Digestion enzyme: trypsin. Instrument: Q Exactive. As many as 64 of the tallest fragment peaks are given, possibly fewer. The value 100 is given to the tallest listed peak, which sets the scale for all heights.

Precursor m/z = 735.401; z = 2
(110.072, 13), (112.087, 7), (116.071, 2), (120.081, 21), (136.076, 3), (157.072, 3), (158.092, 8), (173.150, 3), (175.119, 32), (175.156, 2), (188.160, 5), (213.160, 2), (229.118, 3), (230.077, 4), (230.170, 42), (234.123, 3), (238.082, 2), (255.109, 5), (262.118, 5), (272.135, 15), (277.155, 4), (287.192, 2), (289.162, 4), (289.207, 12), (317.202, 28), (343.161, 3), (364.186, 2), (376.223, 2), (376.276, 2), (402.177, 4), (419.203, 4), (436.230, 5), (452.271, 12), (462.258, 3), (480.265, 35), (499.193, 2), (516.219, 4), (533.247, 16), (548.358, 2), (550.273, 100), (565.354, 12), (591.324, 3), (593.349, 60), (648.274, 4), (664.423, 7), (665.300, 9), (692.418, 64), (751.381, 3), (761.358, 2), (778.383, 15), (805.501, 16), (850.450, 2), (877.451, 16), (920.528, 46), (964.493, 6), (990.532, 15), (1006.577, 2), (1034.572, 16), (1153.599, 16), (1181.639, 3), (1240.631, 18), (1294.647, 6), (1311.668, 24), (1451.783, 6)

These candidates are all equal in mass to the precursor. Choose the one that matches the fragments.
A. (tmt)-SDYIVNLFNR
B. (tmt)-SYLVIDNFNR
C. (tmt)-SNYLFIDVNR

Result: B, (tmt)-SYLVIDNFNR. For the b and y ions, the match counts are 7 for A, 17 for B and 5 for C.

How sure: high
Identified fragments: 112.09 = R-NH3 immonium, 120.08 = F immonium, 136.08 = Y immonium, 158.09 = y1-NH3, 175.12 = y1, 213.16 = internal-LV, 229.12 = internal-ID, 230.08 = internal-DN, 230.17 = intact tag, 234.12 = internal-NF-CO, 262.12 = internal-NF, 272.14 = y2-NH3, 277.16 = internal-YL, 289.16 = y2, 289.21 = a1, 317.20 = b1, 343.16 = internal-IDN, 376.22 = internal-YLV, 419.20 = y3-NH3, 436.23 = y3, 452.27 = a2, 462.26 = b2-H2O, 480.27 = b2, 533.25 = y4-NH3, 550.27 = y4, 565.35 = a3, 593.35 = b3, 648.27 = y5-NH3, 664.42 = a4, 665.30 = y5, 692.42 = b4, 761.36 = y6-NH3, 778.38 = y6, 805.50 = b5, 877.45 = y7, 920.53 = b6, 990.53 = y8, 1006.58 = a7, 1034.57 = b7, 1153.60 = y9, 1181.64 = b8